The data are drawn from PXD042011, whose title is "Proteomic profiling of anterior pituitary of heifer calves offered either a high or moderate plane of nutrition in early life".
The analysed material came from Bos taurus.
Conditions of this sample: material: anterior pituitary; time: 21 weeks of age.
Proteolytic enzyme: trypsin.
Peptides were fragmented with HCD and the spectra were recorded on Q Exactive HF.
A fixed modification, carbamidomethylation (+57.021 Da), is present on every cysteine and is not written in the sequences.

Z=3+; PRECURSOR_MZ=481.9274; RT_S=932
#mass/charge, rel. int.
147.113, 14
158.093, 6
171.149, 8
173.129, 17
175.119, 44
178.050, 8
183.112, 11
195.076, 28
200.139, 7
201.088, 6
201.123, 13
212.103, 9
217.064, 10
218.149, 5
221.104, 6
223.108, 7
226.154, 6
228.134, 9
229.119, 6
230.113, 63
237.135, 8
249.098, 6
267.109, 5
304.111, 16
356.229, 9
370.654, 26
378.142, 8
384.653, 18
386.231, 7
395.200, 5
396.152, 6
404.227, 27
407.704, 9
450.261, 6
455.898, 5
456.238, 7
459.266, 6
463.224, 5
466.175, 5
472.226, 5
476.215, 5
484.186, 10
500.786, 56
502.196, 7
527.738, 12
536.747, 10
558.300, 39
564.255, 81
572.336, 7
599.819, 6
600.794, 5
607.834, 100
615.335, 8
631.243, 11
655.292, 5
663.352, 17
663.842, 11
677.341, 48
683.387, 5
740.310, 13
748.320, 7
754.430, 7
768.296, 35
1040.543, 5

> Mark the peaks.
y10 2+ = 607.834 | b2 = 230.113 | y8 2+ = 500.786 | y1 = 175.119 | y9 2+ = 558.300 | y11-NH3 2+ = 663.352 | b2-H2O = 212.103 | y6 2+ = 386.231 | y6-NH3 = 754.430 | y1-NH3 = 158.093 | y7 2+ = 450.261

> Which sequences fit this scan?
1. TQVDTQAQQLRR (99%)

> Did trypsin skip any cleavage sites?
The number of missed sites is 1: after R11.

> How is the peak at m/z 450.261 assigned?
m/z 450.261 is identified as y7 2+, representing the last 7 residues (QAQQLRR), charge 2+.